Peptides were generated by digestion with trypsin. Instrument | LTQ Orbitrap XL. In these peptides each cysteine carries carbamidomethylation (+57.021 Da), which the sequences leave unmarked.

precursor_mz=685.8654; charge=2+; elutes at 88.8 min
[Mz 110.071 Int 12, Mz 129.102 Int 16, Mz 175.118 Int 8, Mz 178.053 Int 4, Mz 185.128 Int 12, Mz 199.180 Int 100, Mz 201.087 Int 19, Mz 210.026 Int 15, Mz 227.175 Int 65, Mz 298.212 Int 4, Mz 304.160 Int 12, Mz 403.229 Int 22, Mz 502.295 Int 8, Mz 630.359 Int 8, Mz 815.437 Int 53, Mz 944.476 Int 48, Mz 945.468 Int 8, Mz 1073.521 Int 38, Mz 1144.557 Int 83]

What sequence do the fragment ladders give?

The neutral mass calculated from the precursor m/z 685.8654 and charge 2+ is 1369.716 Da.

Stepping through the y ions from the C-terminus, beginning from water plus a proton (19.018):
y1 175.118: +156.100 = R
y2 304.160: +129.042 = E
y3 403.229: +99.069 = V
y4 502.295: +99.066 = V
y5 630.359: +128.064 = Q
y7 815.437: +185.078 = a gap (could be A + N, or G + Q, in either order)
y8 944.476: +129.039 = E
y9 1073.521: +129.045 = E
y10 1144.557: +71.036 = A
Step from the last y ion to MH+: 226.17 = a gap consistent with L/I + L/I

b fragments, read from the N-terminus, starting with one proton (1.007):
b2 227.175: +226.168 = a gap consistent with L/I + L/I
b3 298.212: +71.037 = A

So far the sequence reads [226.168]AEE[185.078]QVVER, with masses in place of the unread parts.

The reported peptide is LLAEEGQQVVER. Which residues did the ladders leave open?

226.168 = LL (calculated 226.168)
185.078 = GQ (calculated 185.080)
Total: 1369.720 Da calculated, 1369.716 Da from the precursor.

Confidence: 99%
Fragment assignments: 175.12 y_1; 304.16 y_2; 403.23 y_3; 502.30 y_4; 630.36 y_5; 815.44 y_7; 944.48 y_8; 1073.52 y_9; 1144.56 y_10; 227.18 b_2; 298.21 b_3; 199.18 a_2; 185.13 int. LA; 201.09 int. AE